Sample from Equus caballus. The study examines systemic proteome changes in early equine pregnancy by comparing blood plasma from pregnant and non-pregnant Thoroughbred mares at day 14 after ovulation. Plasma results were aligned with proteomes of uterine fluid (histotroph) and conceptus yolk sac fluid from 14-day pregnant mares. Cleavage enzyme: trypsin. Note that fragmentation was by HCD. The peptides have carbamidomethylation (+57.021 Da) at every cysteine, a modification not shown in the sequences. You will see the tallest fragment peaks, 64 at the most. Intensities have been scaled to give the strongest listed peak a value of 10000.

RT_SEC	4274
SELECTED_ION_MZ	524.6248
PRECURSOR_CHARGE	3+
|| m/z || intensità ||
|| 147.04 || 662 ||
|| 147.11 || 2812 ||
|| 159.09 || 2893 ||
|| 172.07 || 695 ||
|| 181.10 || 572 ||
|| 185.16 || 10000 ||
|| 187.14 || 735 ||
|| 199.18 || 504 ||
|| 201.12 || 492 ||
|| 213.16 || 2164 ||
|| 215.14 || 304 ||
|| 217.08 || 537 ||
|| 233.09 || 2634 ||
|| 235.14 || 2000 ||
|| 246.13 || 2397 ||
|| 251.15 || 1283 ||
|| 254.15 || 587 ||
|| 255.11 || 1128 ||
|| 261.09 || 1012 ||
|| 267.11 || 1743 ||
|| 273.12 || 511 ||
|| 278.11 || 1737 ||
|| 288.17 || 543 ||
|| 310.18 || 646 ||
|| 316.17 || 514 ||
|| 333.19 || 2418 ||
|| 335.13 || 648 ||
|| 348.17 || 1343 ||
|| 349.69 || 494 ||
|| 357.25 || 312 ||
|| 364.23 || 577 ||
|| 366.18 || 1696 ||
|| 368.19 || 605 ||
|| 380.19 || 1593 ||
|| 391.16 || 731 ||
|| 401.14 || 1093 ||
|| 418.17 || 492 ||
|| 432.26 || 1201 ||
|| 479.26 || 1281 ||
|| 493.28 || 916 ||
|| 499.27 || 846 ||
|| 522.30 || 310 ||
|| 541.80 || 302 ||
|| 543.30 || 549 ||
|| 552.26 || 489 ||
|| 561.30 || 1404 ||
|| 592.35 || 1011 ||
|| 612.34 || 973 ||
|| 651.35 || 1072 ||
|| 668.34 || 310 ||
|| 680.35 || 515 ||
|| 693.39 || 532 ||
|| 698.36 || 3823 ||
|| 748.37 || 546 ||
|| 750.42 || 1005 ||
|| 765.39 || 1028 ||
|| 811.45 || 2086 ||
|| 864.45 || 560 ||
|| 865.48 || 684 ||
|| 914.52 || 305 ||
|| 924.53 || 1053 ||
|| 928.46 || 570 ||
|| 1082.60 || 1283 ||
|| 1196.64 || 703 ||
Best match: IVYNGTLIHEVWK
Probability: 0.99
Alternatives: none in contention
Formula: C75H114N18O19
Intensity explained: 67%
Bond coverage: 10 of 12
Protein match: protein-glutamine gamma-glutamyltransferase (TGM3, F6YMM5)
Position in protein: 525-537
Taxon: Equus caballus
Measured neutral mass: 1570.853 Da
Specificity: one end was not made by the enzyme
Fragment annotation: 185.16 a2; 698.36 y5; 159.09 imm. W; 147.11 y1; 333.19 y2; 213.16 b2; 811.45 y6; 267.11 internal HE; 278.11 internal YN; 366.18 internal HEV; 380.19 internal IHE; 561.30 y4; 348.17 internal HEV-H2O; 251.15 internal IH; 1082.60 y9; 479.26 internal IHEV; 432.26 y3; 255.11 internal NGT-H2O; 924.53 y7; 493.28 internal LIHE; 187.14 internal TL-CO; 1196.64 y10; 172.07 internal NG; 335.13 internal YNG; 364.23 internal LIH; 543.30 y4-H2O; 680.35 y11^2; 316.17 y2-NH3; 273.12 internal NGT; 349.69 y5^2; 552.26 internal HEVW; 215.14 internal TL; 541.80 y9^2